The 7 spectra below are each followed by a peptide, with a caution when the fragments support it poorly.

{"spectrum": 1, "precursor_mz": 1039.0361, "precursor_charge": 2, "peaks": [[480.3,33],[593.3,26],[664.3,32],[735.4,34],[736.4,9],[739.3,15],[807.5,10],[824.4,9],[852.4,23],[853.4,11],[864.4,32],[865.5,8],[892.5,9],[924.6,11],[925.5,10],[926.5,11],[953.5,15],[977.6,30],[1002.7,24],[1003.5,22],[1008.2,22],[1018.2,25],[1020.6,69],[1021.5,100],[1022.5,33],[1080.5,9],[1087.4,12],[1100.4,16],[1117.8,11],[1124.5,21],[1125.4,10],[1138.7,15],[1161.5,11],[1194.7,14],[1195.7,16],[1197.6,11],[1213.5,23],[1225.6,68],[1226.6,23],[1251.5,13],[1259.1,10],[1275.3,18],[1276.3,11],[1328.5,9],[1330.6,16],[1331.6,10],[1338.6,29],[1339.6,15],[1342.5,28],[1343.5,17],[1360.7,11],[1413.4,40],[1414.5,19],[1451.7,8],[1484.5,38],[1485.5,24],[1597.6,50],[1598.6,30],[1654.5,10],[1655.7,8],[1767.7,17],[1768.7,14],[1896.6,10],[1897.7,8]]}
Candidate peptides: {"GYFEELITM[+15.9949]LEAALGLER[+6.0201]": "near certain"}
Molecular formula: C87[13C]6H147N21O30S
Calculated mass: 2076.0545 Da
Protein match: Clathrin heavy chain 1 (CLTC, Q00610)
Protein positions: 1294-1311
Observed mass: 2076.058 Da
Fragment annotation: {"480.3": "y4", "593.3": "y5", "664.3": "y6", "735.4": "y7", "736.4": "y7 isotope", "739.3": "b6", "824.4": "a7", "852.4": "b7", "853.4": "b7 isotope", "864.4": "y8", "865.5": "y8 isotope", "953.5": "b8", "977.6": "y9", "1100.4": "b9", "1124.5": "y10", "1125.4": "y10 isotope", "1213.5": "b10", "1225.6": "y11", "1226.6": "y11 isotope", "1338.6": "y12", "1339.6": "y12 isotope", "1342.5": "b11", "1343.5": "b11 isotope", "1413.4": "b12", "1414.5": "b12 isotope", "1451.7": "y13", "1484.5": "b13", "1485.5": "b13 isotope", "1597.6": "b14", "1598.6": "b14 isotope", "1767.7": "b16", "1768.7": "b16 isotope"}

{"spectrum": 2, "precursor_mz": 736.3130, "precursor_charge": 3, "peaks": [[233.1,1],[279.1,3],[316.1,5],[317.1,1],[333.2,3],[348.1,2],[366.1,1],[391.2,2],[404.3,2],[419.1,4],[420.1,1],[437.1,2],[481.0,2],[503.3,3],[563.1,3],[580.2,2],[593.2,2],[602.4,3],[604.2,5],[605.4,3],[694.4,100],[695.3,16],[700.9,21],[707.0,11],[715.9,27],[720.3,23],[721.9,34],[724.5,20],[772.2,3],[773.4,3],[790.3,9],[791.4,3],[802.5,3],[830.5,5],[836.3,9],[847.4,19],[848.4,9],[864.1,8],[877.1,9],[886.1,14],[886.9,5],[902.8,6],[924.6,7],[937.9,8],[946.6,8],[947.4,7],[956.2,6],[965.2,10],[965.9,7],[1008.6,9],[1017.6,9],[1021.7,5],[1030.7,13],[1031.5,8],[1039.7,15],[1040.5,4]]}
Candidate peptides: {"YDSAPATDGSGTALGWTVAWK + an iron(III) ion in place of three protons (+52.911 Da) (site open)": "very likely"}
Protein match: Streptavidin (P22629)
Protein positions: 84-104
Observed mass: 2205.917 Da
Fragment annotation: {"279.1": "b2", "316.1": "y2-NH3", "333.2": "y2", "366.1": "b3", "419.1": "b4-H2O", "420.1": "b4-H2O isotope", "437.1": "b4", "503.3": "y4", "604.2": "y5", "772.2": "y6-H2O", "790.3": "y6", "791.4": "y6 isotope", "847.4": "y7", "848.4": "y7 isotope", "877.1": "y17-H2O++", "886.1": "y17++", "937.9": "b19++", "965.2": "y19++", "1030.7": "b20++"}

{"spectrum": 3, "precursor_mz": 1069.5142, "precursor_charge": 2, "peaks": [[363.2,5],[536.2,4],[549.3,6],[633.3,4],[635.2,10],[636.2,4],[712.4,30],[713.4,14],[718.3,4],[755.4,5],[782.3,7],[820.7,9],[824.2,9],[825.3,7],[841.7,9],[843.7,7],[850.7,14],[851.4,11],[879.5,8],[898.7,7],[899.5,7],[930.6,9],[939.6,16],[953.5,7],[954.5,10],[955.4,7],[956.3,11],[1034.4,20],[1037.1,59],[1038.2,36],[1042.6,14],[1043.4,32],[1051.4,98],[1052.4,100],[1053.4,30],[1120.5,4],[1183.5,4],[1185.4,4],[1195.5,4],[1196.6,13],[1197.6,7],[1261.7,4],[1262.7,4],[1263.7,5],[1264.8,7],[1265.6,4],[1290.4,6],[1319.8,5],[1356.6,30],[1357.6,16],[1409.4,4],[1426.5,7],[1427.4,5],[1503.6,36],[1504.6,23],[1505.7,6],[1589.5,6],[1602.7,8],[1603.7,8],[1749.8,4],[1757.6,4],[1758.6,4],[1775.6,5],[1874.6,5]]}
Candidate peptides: {"MEQM[+15.9949]VFC[+57.0215]QDQIYSVVLK[+4.0251]": "very likely"}
Molecular formula: C93H144[2H]4N22O29S3
Calculated mass: 2137.0196 Da
Protein match: Interferon-induced GTP-binding protein Mx2 (MX2, P20592)
Protein positions: 574-590
Observed mass: 2137.014 Da
Fragment annotation: {"363.2": "y3", "536.2": "b4", "549.3": "y5", "635.2": "b5", "636.2": "b5 isotope", "712.4": "y6", "713.4": "y6 isotope", "782.3": "b6", "930.6": "y15-H2O++", "939.6": "y15++", "953.5": "y8", "1051.4": "y9-NH3", "1185.4": "b9", "1196.6": "y10", "1197.6": "y10 isotope", "1356.6": "y11", "1357.6": "y11 isotope", "1409.4": "b11-NH3", "1426.5": "b11", "1427.4": "b11 isotope", "1503.6": "y12", "1504.6": "y12 isotope", "1589.5": "b12", "1602.7": "y13", "1603.7": "y13 isotope", "1749.8": "y14", "1757.6": "b14-H2O", "1775.6": "b14", "1874.6": "b15"}

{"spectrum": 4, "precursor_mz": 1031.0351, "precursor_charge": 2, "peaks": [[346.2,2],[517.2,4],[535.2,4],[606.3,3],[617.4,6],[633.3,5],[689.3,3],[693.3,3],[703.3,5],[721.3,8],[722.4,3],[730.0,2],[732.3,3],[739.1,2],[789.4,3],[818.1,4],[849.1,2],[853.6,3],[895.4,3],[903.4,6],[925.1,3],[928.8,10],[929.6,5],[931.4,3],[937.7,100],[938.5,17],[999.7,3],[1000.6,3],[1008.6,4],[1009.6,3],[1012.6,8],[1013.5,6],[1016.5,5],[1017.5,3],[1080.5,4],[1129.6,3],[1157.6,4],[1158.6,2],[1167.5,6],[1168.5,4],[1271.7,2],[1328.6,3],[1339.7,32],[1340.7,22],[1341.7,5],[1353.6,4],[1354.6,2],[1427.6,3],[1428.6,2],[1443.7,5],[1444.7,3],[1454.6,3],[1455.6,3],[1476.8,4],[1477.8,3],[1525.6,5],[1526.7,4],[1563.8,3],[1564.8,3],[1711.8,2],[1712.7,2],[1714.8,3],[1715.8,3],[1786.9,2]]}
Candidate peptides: {"ADPAAASHPLLLNGDATVAQK with an M+1 precursor": "very likely"}
Molecular formula: C89H146N26O30
Calculated mass: 2059.0698 Da
Protein match: Interferon-induced GTP-binding protein Mx1 (MX1, P20591)
Protein positions: 11-31
Observed mass: 2060.056 Da (M+1 peak)
Fragment annotation: {"346.2": "y3", "617.4": "y6", "693.3": "a8", "703.3": "b8-H2O", "721.3": "b8", "722.4": "b8 isotope", "732.3": "y7", "789.4": "y8", "853.6": "y17++", "903.4": "y9", "928.8": "y19-H2O++", "931.4": "b10", "937.7": "y19++", "1157.6": "b12", "1158.6": "b12 isotope", "1271.7": "b13", "1328.6": "b14", "1339.7": "y13", "1340.7": "y13 isotope", "1443.7": "b15", "1444.7": "b15 isotope", "1476.8": "y14", "1477.8": "y14 isotope", "1563.8": "y15", "1564.8": "y15 isotope", "1714.8": "b18", "1715.8": "b18 isotope"}

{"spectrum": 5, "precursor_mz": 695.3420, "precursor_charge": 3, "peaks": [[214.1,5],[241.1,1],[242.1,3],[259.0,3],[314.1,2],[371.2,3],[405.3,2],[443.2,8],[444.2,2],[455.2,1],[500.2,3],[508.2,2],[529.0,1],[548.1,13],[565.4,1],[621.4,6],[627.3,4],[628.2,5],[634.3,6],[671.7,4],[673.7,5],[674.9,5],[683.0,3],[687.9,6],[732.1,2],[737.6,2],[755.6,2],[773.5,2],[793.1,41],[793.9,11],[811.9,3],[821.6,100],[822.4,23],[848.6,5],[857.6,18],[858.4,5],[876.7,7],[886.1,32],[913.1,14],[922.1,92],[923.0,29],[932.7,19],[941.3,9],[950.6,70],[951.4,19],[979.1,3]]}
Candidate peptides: {"ALEEPAVDMLH[+57.0215]TVTDMVR": "long shot", "ALEEPAVDM[+57.0215]LHTVTDMVR": "long shot", "[+57.0215]-ALEEPAVDMLHTVTDMVR": "long shot", "ALEEPAVDMLHTVTDM[+57.0215]VR": "long shot"}
The site of the modification is ambiguous.
Observed mass: 2083.004 Da
Fragment annotation for the leading candidate: {"314.1": "b3", "405.3": "y3", "443.2": "b4", "444.2": "b4 isotope", "548.1": "y14+++", "621.4": "y5", "683.0": "b12++", "687.9": "y11++", "737.6": "y12++", "821.6": "y7 or y14++", "886.1": "y15++", "950.6": "y16++"}

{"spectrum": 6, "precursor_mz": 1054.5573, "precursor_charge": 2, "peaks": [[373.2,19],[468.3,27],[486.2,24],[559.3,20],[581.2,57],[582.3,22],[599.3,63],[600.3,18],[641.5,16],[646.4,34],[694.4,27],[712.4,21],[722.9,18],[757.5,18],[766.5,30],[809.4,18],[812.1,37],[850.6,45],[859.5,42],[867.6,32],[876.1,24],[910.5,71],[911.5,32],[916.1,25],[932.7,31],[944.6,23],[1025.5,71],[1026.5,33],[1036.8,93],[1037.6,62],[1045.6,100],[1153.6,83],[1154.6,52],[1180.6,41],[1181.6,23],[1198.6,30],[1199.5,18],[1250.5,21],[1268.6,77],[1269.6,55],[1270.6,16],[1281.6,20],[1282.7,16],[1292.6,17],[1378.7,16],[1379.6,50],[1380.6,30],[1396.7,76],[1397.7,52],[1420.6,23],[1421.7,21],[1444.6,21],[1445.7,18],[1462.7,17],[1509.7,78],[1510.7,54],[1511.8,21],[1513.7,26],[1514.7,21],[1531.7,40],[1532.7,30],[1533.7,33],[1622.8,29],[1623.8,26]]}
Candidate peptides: {"[+42.0106]-AMLQLLQDKDTYSWLLK": "toss-up"}
Observed mass: 2107.100 Da
Fragment annotation: {"373.2": "y3", "468.3": "b4-H2O", "486.2": "b4", "559.3": "y4", "581.2": "b5-H2O", "599.3": "b5", "600.3": "b5 isotope", "646.4": "y5", "694.4": "b6-H2O", "712.4": "b6", "809.4": "y6", "812.1": "y13++", "876.1": "y14++", "910.5": "y7", "911.5": "y7 isotope", "932.7": "y15++", "1025.5": "y8", "1026.5": "y8 isotope", "1045.6": "precursor-H2O++", "1153.6": "y9", "1154.6": "y9 isotope", "1180.6": "b10-H2O", "1198.6": "b10", "1199.5": "b10 isotope", "1250.5": "y10-H2O", "1268.6": "y10", "1269.6": "y10 isotope", "1281.6": "b11-H2O", "1282.7": "b11-H2O isotope", "1378.7": "y11-H2O", "1396.7": "y11", "1397.7": "y11 isotope", "1444.6": "b12-H2O", "1462.7": "b12", "1509.7": "y12", "1510.7": "y12 isotope", "1531.7": "b13-H2O", "1532.7": "b13-H2O isotope", "1622.8": "y13", "1623.8": "y13 isotope"}

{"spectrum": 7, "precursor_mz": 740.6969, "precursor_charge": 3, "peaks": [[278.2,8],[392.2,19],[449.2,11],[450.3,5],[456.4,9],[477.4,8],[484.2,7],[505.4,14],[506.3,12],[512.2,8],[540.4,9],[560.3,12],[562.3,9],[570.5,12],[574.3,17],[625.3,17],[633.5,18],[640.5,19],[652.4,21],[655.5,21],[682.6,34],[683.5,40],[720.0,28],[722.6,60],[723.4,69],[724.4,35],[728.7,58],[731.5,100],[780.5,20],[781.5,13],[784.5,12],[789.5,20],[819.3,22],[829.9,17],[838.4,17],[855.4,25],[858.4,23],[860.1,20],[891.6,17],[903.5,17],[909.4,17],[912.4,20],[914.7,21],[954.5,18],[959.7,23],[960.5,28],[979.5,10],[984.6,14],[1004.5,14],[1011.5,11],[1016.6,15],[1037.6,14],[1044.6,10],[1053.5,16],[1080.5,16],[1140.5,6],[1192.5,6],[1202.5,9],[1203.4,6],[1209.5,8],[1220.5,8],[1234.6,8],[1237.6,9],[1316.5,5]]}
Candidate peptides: {"LGEDNINVVE[+57.0215]GNEQFISASK": "long shot", "LGED[+57.0215]NINVVEGNEQFISASK": "long shot", "LGE[+57.0215]DNINVVEGNEQFISASK": "long shot", "[+57.0215]-LGEDNINVVEGNEQFISASK": "long shot"}
The site of the modification is ambiguous.
Observed mass: 2219.069 Da
Fragment annotation for the leading candidate: {"392.2": "y4", "505.4": "y5", "652.4": "y6", "683.5": "y12++", "780.5": "y7", "781.5": "y7 isotope", "838.4": "b8-NH3", "855.4": "b8", "858.4": "b15++", "903.5": "y16++", "909.4": "y8", "954.5": "b9", "1037.6": "b19++", "1080.5": "y10", "1140.5": "b10"}

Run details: Sample: Homo sapiens. The study searches for cellular proteins that bind the interferon-induced antiviral protein MX2 in human 293T cells. Tagged MX2, MX1, the MX2 R11-13A mutant, GFP or GFP fused to the MX2 amino-terminal domain, or empty vector were over-expressed in cells labelled by 3-plex SILAC, affinity purified, pooled and compared by binding protein ratios. The protease used was trypsin. Which instrument? LTQ Orbitrap Velos. The fragment scans are low resolution (about ±0.5 m/z).